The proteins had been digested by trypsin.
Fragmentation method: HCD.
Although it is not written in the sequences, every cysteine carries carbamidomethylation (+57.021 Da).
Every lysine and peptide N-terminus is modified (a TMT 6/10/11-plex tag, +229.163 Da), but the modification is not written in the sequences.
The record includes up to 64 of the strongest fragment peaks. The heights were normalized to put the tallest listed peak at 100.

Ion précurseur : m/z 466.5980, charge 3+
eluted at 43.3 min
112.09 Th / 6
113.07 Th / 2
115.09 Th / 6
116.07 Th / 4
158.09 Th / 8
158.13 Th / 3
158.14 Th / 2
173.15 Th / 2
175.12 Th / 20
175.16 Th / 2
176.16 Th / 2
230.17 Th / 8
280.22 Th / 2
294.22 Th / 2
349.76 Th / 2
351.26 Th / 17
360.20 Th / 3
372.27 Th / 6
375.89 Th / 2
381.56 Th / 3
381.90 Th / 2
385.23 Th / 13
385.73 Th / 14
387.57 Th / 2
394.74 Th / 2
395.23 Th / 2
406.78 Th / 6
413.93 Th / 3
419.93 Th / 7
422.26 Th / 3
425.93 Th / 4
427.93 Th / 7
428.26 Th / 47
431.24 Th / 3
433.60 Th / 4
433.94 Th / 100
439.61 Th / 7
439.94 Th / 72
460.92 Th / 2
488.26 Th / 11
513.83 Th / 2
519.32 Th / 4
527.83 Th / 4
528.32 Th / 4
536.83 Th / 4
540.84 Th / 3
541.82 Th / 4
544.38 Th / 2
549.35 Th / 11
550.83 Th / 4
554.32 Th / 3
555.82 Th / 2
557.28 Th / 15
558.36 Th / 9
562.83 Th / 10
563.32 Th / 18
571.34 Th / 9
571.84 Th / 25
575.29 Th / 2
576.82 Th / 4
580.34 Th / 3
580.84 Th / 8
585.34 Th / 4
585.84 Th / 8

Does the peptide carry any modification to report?
Yes, it bears phosphorylation on S3.

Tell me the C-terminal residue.
That is arginine (R).

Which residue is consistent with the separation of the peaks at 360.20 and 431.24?
The peaks are 71.04 apart, matching alanine (A) with residue mass 71.04.

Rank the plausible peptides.
- KRS(ph)GAGGAR [almost certain]

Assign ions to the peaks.
433.94 [prec-H3PO4^3] | 175.12 [y1] | 557.28 [y7-H3PO4] | 488.26 [y6] | 158.09 [y1-NH3] | 230.17 [whole tag] | 112.09 [immonium R-NH3] | 406.78 [b3-H3PO4^2] | 372.27 [b2^2] | 527.83 [b7-H3PO4^2] | 360.20 [y4] | 431.24 [y5] | 294.22 [b1^2] | 460.92 [prec-NH3^3]

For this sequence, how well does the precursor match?
The calculated value is m/z 466.5975, and the resulting error is +1.1 ppm.